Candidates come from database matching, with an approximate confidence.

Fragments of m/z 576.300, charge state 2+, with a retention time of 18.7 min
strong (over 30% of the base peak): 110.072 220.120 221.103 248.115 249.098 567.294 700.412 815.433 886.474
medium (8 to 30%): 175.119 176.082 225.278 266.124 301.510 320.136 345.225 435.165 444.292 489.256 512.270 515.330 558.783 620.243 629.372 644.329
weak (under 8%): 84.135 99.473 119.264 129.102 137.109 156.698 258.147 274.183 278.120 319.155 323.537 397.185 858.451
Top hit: QHADANAVAVR [99%]
Mods: none
Monoisotopic mass: 1150.5843 Da
Share of listed intensity explained: 71%
Cleavages seen: 10 of 10
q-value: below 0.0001
Measured neutral mass: 1150.585 Da
Order not fixed by the main ion series: none
Identified fragments: y1+ +R (175.119), y2+ +V (274.183), y3+ +A (345.225), y4+ +V (444.292), y5+ +A (515.330), y6+ +N (629.372), y7+ +A (700.412), y8+ +D (815.433), y9+ +A (886.474), y10++ +H (512.270), b2+ +QH (266.124), b2-H2O+ (248.115), b2-NH3+ (249.098), b3-H2O+ (319.155), b3-NH3+ (320.136), b4-NH3+ (435.165), b6-NH3+ (620.243), precursor-H2O++ (567.294), immonium H (110.072)

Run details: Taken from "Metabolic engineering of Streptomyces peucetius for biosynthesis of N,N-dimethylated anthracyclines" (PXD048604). In terms of species, the sample is from Streptomyces peucetius subsp. caesius. Protease: trypsin. Recorded with HCD fragmentation (instrument: Q Exactive HF).